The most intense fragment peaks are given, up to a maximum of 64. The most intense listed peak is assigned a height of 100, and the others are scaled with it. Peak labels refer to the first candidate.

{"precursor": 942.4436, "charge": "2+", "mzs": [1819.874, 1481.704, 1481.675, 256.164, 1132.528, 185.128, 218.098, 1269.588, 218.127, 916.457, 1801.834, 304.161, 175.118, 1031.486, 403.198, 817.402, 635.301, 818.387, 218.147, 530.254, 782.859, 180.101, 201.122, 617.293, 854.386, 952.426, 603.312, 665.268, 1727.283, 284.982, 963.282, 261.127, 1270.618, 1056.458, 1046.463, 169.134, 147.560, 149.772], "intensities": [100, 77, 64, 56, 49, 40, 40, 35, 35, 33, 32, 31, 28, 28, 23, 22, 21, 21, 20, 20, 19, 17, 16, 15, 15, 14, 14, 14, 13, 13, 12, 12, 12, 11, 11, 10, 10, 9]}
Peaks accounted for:
ion	m/z
y(1)+ +R	175.118
y(2)+ +E	304.161
y(4)+ +PE	530.254
y(5)+ +S	617.293
y(7)+ +SL	817.402
y(8)+ +V	916.457
y(9)+ +D	1031.486
y(10)+ +T	1132.528
y(11)+ +H	1269.588
y(11)++	635.301
y(13)+ +PD	1481.675
b(2)+ +LA	185.128
b(3)+ +A	256.164
b(4)+ +M[Oxidation]	403.198
int. SL	201.122
Call: LAAM[Oxidation]PDHTDVSLSPEER
How sure: secure
Mods: oxidation on M4; Intensity explained: 47%; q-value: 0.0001; Taxon: Homo sapiens

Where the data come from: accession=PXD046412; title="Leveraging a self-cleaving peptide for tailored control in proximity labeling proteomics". Sample species: Homo sapiens. The sample: material: cells; extract: streptavidin pull-down of biotinylated proteins. The digesting enzyme was trypsin. Mass spectrometer: Q Exactive HF. Multiply charged fragments may be listed at their singly charged m/z, since the data were charge-deconvoluted.